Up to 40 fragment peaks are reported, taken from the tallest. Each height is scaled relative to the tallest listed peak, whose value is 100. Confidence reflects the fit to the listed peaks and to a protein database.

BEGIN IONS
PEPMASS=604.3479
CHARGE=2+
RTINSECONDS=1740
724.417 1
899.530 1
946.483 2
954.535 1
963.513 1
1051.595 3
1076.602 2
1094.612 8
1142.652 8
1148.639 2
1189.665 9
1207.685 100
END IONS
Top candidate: RPHSSLRELL, probability 90%
Precursor mass error: -1.7 ppm
Backbone bonds with an ion: 4 of 9
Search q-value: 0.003
Protein match: Tyrosine-protein kinase JAK3 (JAK3, P52333)
Position in protein: 445-454
Protein's organism: Homo sapiens
Order taken from the database: H3-E8
Ions assigned: 946.48 b8-NH3 | 954.54 y8 | 963.51 b8 | 1051.60 y9 | 1076.60 b9 | 1207.69 prec

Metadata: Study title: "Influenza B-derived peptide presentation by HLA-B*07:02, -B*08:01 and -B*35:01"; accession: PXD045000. Sample source (organism): Homo sapiens. Conditions of this sample: strain: C1R.B*07:02; material: B-lymphoblastoid cells; genotype: transfected with HLA-B*07:02; treatment: uninfected; extract: HLA class I peptides immunopurified with W6/32 antibody; fraction: pool 1. Measurement was carried out with no protease digestion. Spectra were acquired on Q Exactive.